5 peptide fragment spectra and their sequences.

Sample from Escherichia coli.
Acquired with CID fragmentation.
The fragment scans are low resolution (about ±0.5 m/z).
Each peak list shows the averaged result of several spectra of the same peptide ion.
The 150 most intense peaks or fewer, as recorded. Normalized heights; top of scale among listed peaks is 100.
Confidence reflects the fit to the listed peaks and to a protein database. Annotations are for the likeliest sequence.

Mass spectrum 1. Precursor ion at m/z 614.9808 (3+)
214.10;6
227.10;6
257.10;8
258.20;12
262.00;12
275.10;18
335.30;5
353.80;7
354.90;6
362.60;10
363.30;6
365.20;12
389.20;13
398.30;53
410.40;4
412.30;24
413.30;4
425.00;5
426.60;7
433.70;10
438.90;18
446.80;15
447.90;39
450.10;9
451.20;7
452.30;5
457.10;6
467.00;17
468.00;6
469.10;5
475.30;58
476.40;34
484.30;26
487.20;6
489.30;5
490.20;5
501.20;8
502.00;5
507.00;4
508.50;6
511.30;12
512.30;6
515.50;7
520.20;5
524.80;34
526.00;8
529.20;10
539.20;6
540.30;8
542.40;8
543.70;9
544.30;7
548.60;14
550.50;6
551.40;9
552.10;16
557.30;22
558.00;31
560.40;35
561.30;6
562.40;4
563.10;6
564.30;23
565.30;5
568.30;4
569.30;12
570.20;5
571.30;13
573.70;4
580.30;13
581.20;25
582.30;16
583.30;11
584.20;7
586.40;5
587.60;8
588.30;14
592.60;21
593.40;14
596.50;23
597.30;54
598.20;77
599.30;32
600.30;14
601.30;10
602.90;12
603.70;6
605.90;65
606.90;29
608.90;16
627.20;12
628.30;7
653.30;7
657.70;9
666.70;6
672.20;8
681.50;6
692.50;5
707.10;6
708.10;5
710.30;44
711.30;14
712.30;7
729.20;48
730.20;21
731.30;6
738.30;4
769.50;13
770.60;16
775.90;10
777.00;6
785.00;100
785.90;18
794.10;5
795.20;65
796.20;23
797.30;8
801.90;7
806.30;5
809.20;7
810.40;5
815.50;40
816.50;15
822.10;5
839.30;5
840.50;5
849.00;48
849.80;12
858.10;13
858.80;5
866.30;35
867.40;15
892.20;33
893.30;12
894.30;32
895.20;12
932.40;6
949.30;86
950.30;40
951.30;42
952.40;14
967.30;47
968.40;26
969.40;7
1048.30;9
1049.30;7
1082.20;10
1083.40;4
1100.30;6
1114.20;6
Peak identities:
275.10	y2
362.60	b8^2
365.20	y6^2
389.20	b9-H2O^2
398.30	b9^2
447.90	b10^2
524.80	y9^2
558.00	b12^2
560.40	y10^2
598.20	y5
599.30	y5 M+1
627.20	b7
657.70	b14-H2O^2
666.70	b14^2
729.20	y6
730.20	y6 M+1
775.90	b16-H2O^2
785.00	b16^2
795.20	b9
796.20	b9 M+1
815.50	y16^2
849.00	b17^2
892.20	y7
894.30	b10
895.20	b10 M+1
949.30	y8
950.30	y8 M+1
951.30	b11
952.40	b11 M+1
1048.30	y9
1049.30	y9 M+1
Suggested sequence: GRPASASPAVGYMSVHQK
Match confidence: 99%
Chemical formula: C79H127N25O24S
Cleavages seen: 11 of 17
From protein: 2-oxoglutarate dehydrogenase E1 component (sucA, P0AFG3)
Residues whose order the peaks leave open: G1-R2, P3-S7, V15-H16

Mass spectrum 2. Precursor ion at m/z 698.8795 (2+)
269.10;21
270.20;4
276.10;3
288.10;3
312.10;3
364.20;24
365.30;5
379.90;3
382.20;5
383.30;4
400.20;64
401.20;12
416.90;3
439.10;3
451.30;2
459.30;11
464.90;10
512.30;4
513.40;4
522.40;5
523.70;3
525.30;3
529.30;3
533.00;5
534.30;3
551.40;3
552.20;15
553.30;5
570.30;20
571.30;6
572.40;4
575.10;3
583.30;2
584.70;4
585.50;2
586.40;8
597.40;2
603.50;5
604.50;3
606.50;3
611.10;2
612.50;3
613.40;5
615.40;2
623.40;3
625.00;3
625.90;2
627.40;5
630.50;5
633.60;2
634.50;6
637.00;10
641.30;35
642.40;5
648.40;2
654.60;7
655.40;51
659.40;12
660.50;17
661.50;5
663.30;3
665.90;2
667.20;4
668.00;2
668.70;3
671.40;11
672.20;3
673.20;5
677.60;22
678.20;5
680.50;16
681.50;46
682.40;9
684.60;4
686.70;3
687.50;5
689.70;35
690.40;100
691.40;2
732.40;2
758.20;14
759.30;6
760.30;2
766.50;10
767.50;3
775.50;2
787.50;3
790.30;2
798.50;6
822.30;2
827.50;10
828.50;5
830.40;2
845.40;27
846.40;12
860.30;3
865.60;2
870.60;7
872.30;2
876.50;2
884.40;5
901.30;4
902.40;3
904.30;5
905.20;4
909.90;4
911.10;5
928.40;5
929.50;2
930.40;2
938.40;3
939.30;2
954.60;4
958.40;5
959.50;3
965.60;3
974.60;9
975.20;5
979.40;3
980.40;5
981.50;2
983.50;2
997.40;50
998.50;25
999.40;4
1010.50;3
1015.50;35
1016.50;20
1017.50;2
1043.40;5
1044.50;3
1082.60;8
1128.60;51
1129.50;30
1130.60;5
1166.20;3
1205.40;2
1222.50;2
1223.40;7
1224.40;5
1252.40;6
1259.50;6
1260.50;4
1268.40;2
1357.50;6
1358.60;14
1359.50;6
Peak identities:
269.10	b2
364.20	b3-H2O
365.30	b3-H2O M+1
400.20	y4
401.20	y4 M+1
439.10	b4
534.30	b5-H2O
552.20	b5
570.30	y6
571.30	y6 M+1
689.70	precursor-H2O^2
845.40	y8
846.40	y8 M+1
884.40	b8
958.40	y9
959.50	y9 M+1
997.40	b9
1015.50	y10
1016.50	y10 M+1
1128.60	y11
1129.50	y11 M+1
1222.50	b12
Suggested sequence: HMLGLFQGIPGAR
Match confidence: 99%
Chemical formula: C63H101N19O15S
Cleavages seen: 8 of 12
From protein: tRNA-dihydrouridine(20/20a) synthase (dusA, P32695)
Residues whose order the peaks leave open: H1-M2, F6-Q7, P10-A12

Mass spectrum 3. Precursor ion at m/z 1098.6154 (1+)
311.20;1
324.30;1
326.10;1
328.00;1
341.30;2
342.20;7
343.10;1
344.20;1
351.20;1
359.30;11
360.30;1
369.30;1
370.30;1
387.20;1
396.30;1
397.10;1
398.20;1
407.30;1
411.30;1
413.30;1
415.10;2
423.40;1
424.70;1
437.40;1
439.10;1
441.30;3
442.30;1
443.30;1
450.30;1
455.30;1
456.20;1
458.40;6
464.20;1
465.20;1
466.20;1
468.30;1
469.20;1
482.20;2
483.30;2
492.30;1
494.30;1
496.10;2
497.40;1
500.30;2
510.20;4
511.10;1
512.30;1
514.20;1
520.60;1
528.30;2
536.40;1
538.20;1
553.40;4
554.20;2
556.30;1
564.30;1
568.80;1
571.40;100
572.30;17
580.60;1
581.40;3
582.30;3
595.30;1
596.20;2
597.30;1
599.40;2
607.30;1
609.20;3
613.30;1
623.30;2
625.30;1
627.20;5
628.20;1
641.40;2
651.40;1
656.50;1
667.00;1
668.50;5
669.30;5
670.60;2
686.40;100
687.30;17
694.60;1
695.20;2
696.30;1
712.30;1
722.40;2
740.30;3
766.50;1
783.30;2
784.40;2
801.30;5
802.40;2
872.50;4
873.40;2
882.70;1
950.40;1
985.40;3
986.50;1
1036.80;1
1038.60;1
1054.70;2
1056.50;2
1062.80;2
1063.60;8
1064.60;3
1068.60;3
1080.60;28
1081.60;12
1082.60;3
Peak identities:
359.30	y3
360.30	y3 M+1
571.40	y5
572.30	y5 M+1
686.40	y6
687.30	y6 M+1
872.50	y8
873.40	y8 M+1
1080.60	precursor-H2O
Suggested sequence: LLADDIVPSR
Match confidence: 99%
Chemical formula: C48H83N13O16
Cleavages seen: 4 of 9
From protein: Osmotically-inducible protein Y (osmY, P0AFH8)
Residues whose order the peaks leave open: A3-D4, I6-V7, P8-R10

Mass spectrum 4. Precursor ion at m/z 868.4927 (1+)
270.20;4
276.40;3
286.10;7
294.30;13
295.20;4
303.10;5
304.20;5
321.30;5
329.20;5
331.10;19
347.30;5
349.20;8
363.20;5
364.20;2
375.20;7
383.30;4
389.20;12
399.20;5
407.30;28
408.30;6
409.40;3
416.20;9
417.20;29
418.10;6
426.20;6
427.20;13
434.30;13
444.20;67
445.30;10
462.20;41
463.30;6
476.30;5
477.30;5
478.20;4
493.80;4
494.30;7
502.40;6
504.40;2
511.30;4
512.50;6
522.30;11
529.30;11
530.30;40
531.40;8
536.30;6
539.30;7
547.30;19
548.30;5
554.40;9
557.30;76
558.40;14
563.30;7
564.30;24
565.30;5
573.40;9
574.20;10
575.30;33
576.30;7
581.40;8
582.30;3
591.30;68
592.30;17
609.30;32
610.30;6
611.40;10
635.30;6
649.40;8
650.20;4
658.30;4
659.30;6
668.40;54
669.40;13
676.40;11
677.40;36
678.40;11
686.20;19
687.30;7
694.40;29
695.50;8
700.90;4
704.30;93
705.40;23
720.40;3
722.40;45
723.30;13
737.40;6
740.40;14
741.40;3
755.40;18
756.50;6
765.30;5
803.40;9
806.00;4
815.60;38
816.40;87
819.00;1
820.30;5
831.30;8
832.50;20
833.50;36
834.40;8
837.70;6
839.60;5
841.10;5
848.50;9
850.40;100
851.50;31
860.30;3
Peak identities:
389.20	y3-H2O
407.30	y3
408.30	y3 M+1
434.30	a5
444.20	b5-H2O
445.30	b5-H2O M+1
462.20	b5
463.30	b5 M+1
547.30	a6
554.40	y4
557.30	b6-H2O
558.40	b6-H2O M+1
575.30	b6
576.30	b6 M+1
611.40	y5
668.40	y6
669.40	y6 M+1
694.40	a7
704.30	b7-H2O
705.40	b7-H2O M+1
722.40	b7
723.30	b7 M+1
755.40	y7
756.50	y7 M+1
850.40	precursor-H2O
Suggested sequence: LSGGFLFK
Match confidence: 99%
Chemical formula: C43H65N9O10
Cleavages seen: 7 of 7
From protein: PTS system glucose-specific EIICB component (ptsG, P69786)
Residues whose order the peaks leave open: none

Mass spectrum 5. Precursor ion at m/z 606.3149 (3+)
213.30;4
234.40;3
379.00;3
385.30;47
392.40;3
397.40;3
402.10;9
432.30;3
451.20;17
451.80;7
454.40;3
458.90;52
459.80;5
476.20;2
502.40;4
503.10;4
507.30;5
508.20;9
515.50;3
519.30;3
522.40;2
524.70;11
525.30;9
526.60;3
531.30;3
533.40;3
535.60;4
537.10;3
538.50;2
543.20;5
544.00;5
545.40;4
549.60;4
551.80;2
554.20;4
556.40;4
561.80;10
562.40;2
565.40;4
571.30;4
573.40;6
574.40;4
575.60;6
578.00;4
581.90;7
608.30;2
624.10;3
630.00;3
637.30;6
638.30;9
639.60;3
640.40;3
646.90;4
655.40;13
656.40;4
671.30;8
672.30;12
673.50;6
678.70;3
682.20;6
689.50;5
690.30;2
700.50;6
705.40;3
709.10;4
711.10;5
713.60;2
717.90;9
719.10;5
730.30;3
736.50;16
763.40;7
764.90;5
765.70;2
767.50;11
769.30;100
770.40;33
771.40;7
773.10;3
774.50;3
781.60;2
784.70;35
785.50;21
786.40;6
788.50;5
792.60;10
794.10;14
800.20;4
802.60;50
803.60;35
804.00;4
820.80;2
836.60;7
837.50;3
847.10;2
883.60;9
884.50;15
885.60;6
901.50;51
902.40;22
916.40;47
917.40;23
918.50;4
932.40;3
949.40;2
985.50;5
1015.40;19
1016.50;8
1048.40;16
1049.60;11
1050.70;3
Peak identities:
385.30	y7^2
402.10	b8^2
451.20	b9^2
458.90	y8^2
508.20	y9^2 or y5-NH3
524.70	b10^2
525.30	y5
655.40	b7
656.40	b7 M+1
672.30	y6
717.90	y13^2
767.50	y14^2
769.30	y7
770.40	y7 M+1
792.60	b15^2
794.10	y15-H2O^2
802.60	y15^2 or b8
884.50	b9-NH3
885.60	b9-NH3 M+1
901.50	b9
902.40	b9 M+1
916.40	y8
917.40	y8 M+1
1015.40	y9
1016.50	y9 M+1
Suggested sequence: LVAVGNTFVFPM[Oxidation]AGYSK
Match confidence: 99%
Chemical formula: C85H129N19O23S
Cleavages seen: 9 of 16
From protein: Lipoprotein 28 (nlpA, P04846)
Residues whose order the peaks leave open: L1-A3, G5-T7, A13-Y15, S16-K17